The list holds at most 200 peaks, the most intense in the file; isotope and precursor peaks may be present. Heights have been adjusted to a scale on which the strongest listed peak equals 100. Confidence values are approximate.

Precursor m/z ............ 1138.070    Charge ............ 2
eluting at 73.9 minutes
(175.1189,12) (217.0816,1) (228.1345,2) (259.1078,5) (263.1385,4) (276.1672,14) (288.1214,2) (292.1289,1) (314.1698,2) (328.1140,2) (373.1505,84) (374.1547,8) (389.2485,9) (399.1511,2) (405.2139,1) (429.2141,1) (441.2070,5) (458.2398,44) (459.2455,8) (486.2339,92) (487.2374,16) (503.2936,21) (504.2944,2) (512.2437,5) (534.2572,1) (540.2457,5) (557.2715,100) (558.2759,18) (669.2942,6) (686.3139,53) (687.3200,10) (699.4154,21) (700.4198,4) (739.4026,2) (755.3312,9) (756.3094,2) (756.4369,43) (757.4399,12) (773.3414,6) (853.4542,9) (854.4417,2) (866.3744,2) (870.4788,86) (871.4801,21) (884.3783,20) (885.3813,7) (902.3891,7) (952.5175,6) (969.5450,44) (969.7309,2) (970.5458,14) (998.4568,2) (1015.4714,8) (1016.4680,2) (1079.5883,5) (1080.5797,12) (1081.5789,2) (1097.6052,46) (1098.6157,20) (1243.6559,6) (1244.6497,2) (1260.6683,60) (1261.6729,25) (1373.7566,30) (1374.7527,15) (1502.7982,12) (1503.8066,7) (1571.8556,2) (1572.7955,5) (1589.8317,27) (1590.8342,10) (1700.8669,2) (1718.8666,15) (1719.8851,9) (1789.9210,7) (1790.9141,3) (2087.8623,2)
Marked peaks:
mz,ion
175.12,y1
228.13,int NL
259.11,b2
276.17,y2
288.12,int GET
292.13,int YQ
373.15,b3
374.15,b3+i
389.25,y3
405.21,int LYQ
458.24,a4
459.25,a4+i
486.23,b4
487.24,b4+i
503.29,y4
504.29,y4+i
534.26,int ELYQ
699.42,y6
700.42,y6+i
739.40,y7-NH3
755.33,b7-H2O
756.44,y7
757.44,y7+i
773.34,b7
853.45,y8-NH3
870.48,y8
871.48,y8+i
884.38,b8-H2O
885.38,b8-H2O+i
902.39,b8
952.52,y9-NH3
969.55,y9
970.55,y9+i
1015.47,b9
1016.47,b9+i
1079.59,y10-H2O
1080.58,y10-NH3
1081.58,y10-NH3+i
1097.61,y10
1098.62,y10+i
1260.67,y11
1261.67,y11+i
1373.76,y12
1374.75,y12+i
1502.80,y13
1503.81,y13+i
1789.92,y16
1790.91,y16+i
Possible identities:
1) [-17.0265]-QFNLGETELYQVNGPVNLTR [99%]
Modified residues: cyclisation to pyroglutamate on the N-terminus
Formula: C101H155N27O33
Theoretical neutral mass: 2274.1281 Da
Backbone bonds with an ion: 15 of 19
Precursor neutral mass: 2274.125 Da
Order not shown by the fragments: Q1-F2, G5-T7, P15-V16

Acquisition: The digesting enzyme was trypsin. Fragment spectra were generated by HCD and measured on Q Exactive Plus.